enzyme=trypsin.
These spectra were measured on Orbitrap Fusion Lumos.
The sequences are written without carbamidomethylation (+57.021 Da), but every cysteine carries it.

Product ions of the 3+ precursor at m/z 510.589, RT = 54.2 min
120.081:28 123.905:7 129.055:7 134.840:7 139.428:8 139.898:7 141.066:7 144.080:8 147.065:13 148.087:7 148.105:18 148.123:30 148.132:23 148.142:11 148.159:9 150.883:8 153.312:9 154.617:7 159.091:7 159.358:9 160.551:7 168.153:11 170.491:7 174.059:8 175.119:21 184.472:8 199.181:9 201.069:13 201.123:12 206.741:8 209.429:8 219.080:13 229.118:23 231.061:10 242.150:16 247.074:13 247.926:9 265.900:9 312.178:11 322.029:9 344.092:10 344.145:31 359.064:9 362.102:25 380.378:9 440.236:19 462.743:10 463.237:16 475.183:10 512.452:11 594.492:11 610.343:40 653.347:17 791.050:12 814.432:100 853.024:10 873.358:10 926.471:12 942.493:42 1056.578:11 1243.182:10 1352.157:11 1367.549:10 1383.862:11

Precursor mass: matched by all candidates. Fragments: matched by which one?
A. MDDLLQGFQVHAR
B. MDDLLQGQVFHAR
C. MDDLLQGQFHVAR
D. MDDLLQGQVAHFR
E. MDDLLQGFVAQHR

E, sequence MDDLLQGFVAQHR. Matching b and y ions: 7 for A, 6 for B, 6 for C, 6 for D and 9 for E.

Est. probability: 0.99
Interpreted peaks: 120.081 (immonium F), 175.119 (y1), 219.080 (a2), 247.074 (b2), 312.178 (y2), 344.092 (b3-H2O), 344.145 (internal DDL), 362.102 (b3), 440.236 (y3), 463.237 (y8-NH3++), 475.183 (b4), 610.343 (y5), 814.432 (y7), 942.493 (y8)